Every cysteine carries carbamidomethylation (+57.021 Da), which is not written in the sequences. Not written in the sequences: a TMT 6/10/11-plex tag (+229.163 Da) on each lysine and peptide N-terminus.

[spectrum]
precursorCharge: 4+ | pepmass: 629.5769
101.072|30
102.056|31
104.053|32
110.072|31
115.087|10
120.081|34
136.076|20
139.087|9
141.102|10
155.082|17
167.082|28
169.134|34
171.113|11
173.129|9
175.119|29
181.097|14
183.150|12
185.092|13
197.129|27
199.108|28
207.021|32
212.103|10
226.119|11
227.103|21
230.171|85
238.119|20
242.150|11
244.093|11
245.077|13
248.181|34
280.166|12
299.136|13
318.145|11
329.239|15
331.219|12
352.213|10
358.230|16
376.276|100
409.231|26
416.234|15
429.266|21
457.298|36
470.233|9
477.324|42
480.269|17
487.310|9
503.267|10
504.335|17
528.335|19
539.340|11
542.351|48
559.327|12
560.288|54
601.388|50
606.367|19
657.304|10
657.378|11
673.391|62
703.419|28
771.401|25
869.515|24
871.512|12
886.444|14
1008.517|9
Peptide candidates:
* QALMPVILQDAPS[Phospho]APGHAPHR 99%
PTMs: phosphorylation on S13; Calculated mass: 2514.2770 Da; Error: +0.6 ppm; Intensity explained: 32%; Bonds covered: 9 of 20; Taxon: Homo sapiens; Observed mass: 2514.278 Da; Order not fixed by the main ion series: P5-V6, I7-A14, P15-H17, P19-H20
Annotated peaks:
  101.072 Imm-Q
  104.053 Imm-M
  110.072 Imm-H
  175.119 y1
  226.119 internal APG
  230.171 intact tag
  358.230 b1
  409.231 y3
  429.266 b2
  480.269 y4
  542.351 b3
  673.391 b4
  771.401 y7
  869.515 b6
  1008.517 y10-H3PO4

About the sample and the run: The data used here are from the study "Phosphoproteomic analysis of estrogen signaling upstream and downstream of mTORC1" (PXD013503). Material from Homo sapiens was analysed. Experimental condition: strain: MCF-7; material: cells; mixed conditions: estrogen; estrogen plus rapamycin. Acquisition was done on Q Exactive.